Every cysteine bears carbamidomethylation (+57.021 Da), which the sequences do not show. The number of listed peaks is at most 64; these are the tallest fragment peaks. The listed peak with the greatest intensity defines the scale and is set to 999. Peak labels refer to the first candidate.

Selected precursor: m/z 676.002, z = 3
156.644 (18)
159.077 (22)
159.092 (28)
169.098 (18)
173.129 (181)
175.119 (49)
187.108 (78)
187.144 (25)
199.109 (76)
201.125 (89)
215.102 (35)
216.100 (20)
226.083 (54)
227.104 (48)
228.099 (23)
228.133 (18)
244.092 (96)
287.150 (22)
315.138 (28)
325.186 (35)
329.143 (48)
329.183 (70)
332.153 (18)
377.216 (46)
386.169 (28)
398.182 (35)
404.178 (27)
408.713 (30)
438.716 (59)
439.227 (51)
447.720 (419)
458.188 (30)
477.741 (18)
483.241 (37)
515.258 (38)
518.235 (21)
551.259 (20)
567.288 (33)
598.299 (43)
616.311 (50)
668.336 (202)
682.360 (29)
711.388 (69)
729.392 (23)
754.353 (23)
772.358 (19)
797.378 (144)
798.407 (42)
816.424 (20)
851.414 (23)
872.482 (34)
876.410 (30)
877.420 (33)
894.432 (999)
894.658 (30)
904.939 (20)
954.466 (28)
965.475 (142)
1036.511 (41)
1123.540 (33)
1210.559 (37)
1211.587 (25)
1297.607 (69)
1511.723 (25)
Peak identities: 159.077 internal SA | 159.092 Imm-W | 169.098 internal AP | 173.129 a2 | 175.119 y1 | 199.109 internal PE-CO | 201.125 b2 | 227.104 internal PE | 329.183 b3 | 377.216 y3 | 438.716 y7-H2O^2 | 447.720 y7^2 | 483.241 y8^2 | 515.258 b4 | 567.288 y4 | 598.299 b5-H2O | 616.311 b5 | 668.336 y5 | 711.388 b6-H2O | 729.392 b6 | 797.378 y6 | 798.407 b7-H2O | 816.424 b7 | 876.410 y7-H2O | 877.420 y7-NH3 | 894.432 y7 | 904.939 y16-NH3^2 | 965.475 y8 | 1036.511 y9 | 1123.540 y10 | 1210.559 y11 | 1211.587 b12-H2O | 1297.607 y12 | 1511.723 y14
Proposed peptides:
* SLQWTISSSAAPETW[Trp->Kynurenin]TTR (confidence 0.90)
PTMs: oxidation to kynurenine on W15
Matched intensity: 77%
Backbone bonds with an ion: 15 of 17
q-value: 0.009
Protein match: Vitellogenin (RvY_01073-1, A0A1D1UL42)
Position in protein: 1289-1306
Species: Ramazzottius varieornatus
Neutral mass: 2024.984 Da
Order not shown by the fragments: S1-L2

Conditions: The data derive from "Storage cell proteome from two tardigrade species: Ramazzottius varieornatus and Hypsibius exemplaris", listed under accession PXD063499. The study's record names Ramazzottius varieornatus and Hypsibius exemplaris. Sample details: material: storage cells; treatment: starved 48 h. The sample was digested using trypsin. Fragmentation by HCD; spectra measured on Orbitrap Exploris 480.